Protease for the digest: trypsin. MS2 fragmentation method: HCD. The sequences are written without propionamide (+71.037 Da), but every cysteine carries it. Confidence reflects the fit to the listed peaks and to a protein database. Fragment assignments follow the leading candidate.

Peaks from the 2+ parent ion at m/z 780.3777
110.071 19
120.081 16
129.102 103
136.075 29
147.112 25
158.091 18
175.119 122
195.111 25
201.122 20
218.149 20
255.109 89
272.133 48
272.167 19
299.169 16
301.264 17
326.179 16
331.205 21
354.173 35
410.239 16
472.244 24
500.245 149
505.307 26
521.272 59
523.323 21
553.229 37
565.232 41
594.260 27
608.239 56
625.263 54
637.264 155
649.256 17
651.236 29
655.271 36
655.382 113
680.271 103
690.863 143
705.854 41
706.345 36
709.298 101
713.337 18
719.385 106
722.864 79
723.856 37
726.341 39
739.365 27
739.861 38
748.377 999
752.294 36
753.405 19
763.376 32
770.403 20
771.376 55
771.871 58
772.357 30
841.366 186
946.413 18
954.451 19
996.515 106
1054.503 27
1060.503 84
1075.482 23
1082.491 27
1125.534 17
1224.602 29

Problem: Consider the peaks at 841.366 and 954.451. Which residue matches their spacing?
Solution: It works out to 113.085, which fits leucine or isoleucine (L/I) (residue mass 113.084).

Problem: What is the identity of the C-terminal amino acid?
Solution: Arginine, i.e. R.

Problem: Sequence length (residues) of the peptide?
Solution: A total of 13 residues.

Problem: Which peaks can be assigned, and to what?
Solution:
mz,ion
175.119,y1 +R
331.205,y3 +GV
719.385,y6 +LQM(ox)
1060.503,y9 +PED
722.864,y12^2+ +RVE
272.133,b2 +DR
500.245,b4 +VE
726.341,b6 +PE
841.366,b7 +D
954.451,b8 +L
158.091,y1-17
655.382,y6-64
996.515,y9-64
690.863,y12-64^2+
255.109,b2-17
354.173,b3-17
748.377,precursor-64^2+
771.376,precursor-18^2+
771.871,precursor-17^2+

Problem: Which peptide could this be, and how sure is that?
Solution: DRVEPEDLQM(ox)GVR [very strong, 99%]